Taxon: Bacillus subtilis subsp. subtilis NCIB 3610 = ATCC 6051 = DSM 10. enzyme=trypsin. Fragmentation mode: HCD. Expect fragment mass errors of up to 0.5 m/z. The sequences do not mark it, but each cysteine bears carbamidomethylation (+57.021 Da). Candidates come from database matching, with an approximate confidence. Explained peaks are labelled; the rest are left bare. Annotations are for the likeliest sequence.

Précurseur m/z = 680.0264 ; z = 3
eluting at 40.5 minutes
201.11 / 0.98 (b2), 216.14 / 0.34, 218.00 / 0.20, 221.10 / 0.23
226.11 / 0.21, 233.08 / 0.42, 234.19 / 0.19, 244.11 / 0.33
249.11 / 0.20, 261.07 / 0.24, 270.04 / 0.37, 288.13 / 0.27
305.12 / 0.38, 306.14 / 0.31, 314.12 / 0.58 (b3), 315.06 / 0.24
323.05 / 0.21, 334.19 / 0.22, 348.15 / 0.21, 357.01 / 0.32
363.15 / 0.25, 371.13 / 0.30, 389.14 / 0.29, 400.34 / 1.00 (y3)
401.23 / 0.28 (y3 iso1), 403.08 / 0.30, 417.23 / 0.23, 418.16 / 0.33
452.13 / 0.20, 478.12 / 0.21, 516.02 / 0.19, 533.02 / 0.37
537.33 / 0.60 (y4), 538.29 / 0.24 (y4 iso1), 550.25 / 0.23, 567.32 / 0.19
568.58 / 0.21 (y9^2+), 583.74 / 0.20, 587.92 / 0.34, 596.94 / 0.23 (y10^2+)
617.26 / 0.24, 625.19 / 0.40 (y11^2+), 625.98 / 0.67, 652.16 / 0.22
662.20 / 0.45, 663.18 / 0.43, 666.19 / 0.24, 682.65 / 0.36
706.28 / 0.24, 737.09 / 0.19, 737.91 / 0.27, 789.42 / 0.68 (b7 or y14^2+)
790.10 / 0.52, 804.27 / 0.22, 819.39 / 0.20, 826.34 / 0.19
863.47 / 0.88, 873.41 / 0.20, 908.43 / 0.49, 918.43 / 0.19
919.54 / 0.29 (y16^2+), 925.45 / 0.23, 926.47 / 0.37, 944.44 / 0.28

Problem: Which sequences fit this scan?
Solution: SLLFSQLGGAFNHEHPKR (0.99)